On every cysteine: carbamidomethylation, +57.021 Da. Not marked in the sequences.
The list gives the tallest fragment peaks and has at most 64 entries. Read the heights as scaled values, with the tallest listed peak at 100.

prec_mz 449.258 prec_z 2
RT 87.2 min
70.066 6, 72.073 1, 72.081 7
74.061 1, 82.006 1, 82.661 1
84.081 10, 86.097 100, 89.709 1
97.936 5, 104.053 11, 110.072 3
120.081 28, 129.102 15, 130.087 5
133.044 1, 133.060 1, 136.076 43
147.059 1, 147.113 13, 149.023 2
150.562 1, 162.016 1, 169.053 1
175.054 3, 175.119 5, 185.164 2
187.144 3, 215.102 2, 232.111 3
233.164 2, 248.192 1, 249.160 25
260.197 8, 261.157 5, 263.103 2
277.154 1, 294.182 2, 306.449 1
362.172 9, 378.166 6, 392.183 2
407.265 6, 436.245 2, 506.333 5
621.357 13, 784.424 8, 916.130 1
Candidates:
- LYDVFLK, confident, 99%
Mods: none
Chemical formula: C45H68N8O11
Calculated monoisotopic mass: 896.5008 Da
Protein match: Succinate--CoA ligase [GDP-forming] subunit beta, mitochondrial (NEMVEDRAFT_v1g163681, A7RX31)
Organism: Nematostella vectensis
Assignments:
70.066 6 ?, 72.073 1 ?, 72.081 7 imm V
74.061 1 ?, 82.006 1 ?, 82.661 1 ?
84.081 10 imm K-NH3, 86.097 100 imm L/I, 89.709 1 ?
97.936 5 ?, 104.053 11 ?, 110.072 3 ?
120.081 28 imm F, 129.102 15 y(1)-H2O, 130.087 5 y(1)-NH3
133.044 1 ?, 133.060 1 ?, 136.076 43 imm Y
147.059 1 ?, 147.113 13 y(1), 149.023 2 ?
150.562 1 ?, 162.016 1 ?, 169.053 1 ?
175.054 3 ?, 175.119 5 ?, 185.164 2 ?
187.144 3 ?, 215.102 2 DV internal, 232.111 3 ?
233.164 2 FL-CO internal, 248.192 1 ?, 249.160 25 a(2)
260.197 8 y(2), 261.157 5 FL internal, 263.103 2 ?
277.154 1 b(2), 294.182 2 ?, 306.449 1 ?
362.172 9 DVF internal, 378.166 6 YDV internal, 392.183 2 b(3)
407.265 6 y(3), 436.245 2 ?, 506.333 5 y(4)
621.357 13 y(5), 784.424 8 y(6), 916.130 1 ?

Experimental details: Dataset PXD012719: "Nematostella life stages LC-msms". Taxon: Nematostella vectensis. The protein sample was treated with trypsin for digestion. For these measurements the instrument was Q Exactive and fragmentation was done by HCD.